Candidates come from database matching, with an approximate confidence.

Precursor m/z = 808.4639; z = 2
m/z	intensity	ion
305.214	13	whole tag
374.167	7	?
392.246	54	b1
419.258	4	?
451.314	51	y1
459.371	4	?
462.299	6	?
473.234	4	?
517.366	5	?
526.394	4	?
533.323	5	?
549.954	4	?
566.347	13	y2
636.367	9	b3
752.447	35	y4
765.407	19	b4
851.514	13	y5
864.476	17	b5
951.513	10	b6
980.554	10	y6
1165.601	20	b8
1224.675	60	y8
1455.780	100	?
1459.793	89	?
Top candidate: (+304.21)-SPFEVSVDK(+304.21) (99%)
Intensity explained: 58% | Cleavages seen: 7 of 8 | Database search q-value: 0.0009 | From protein: Filamin-B (FLNB, O75369) | Position in protein: 341-349 | Measured neutral mass: 1614.913 Da | Residues whose order the peaks leave open: P2-F3

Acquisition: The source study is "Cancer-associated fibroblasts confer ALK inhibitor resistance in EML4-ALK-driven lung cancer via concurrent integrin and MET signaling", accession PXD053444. Species: Homo sapiens. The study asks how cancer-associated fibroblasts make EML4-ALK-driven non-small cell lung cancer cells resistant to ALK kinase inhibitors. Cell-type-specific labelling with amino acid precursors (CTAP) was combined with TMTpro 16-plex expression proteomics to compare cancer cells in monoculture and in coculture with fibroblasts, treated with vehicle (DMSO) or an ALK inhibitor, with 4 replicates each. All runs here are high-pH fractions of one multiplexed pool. Recorded for this sample: run type: fraction series; extract: whole proteome (no phospho-enrichment); tmt channels: vehicle (DMSO) or ALK inhibitor (AL1), monoculture or coculture with fibroblasts, 4 replicates each; fraction: 16. The peptides come from proteins digested with trypsin. The instrument in this experiment was Q Exactive.